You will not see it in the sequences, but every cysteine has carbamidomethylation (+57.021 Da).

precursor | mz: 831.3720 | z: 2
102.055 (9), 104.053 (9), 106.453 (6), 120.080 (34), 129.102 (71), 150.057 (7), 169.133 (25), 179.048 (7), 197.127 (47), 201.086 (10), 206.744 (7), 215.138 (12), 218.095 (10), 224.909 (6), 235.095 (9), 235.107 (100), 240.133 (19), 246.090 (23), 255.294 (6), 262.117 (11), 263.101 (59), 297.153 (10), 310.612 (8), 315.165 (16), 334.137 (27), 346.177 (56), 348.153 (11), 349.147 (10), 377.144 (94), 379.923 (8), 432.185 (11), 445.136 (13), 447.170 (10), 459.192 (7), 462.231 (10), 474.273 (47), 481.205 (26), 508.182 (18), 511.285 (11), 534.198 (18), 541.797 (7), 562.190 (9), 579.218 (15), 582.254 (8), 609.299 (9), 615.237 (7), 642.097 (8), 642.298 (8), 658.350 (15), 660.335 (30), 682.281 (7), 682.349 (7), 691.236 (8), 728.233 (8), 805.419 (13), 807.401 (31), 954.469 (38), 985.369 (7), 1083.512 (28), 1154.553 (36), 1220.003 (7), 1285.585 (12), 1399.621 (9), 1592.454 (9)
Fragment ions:
m/z 150.06: y1
m/z 346.18: y3
m/z 474.27: y4
m/z 660.34: y6
m/z 807.40: y7
m/z 954.47: y8
m/z 1083.51: y9
m/z 1154.55: y10
m/z 1285.59: y11
m/z 1399.62: y12
m/z 263.10: b2
m/z 377.14: b3
m/z 508.18: b4
m/z 579.22: b5
m/z 562.19: b5-NH3
m/z 691.24: b6-NH3
m/z 985.37: b8-NH3
m/z 235.11: a2
m/z 349.15: a3
m/z 169.13: int PV-CO
m/z 197.13: int PV
m/z 201.09: int AE
m/z 218.10: int NM-CO
m/z 246.09: int NM
m/z 262.12: int FN
m/z 297.15: int GEK-H2O
m/z 315.17: int GEK
m/z 334.14: int FGE
m/z 348.15: int AEF
m/z 462.23: int FGEK
m/z 481.21: int EFFG
m/z 102.06: immonium E
m/z 104.05: immonium M
m/z 120.08: immonium F
Proposed peptide: DFNMAEFFGEKPVM
Match probability: 99%
Also possible: none
Modified residues: none; Molecular formula: C76H108N16O22S2; Mass error: +1.7 ppm; Cleavages seen: 10 of 13; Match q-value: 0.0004; From protein: Uncharacterized protein LOC116306116 (LOC116306116, A0A6P8IXB5)

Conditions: The specimen is from Actinia fragacea. Experimental condition: extract: SDT buffer protein extract, trypsin digest. The peptides come from proteins digested with trypsin. Note that the instrument was Q Exactive HF.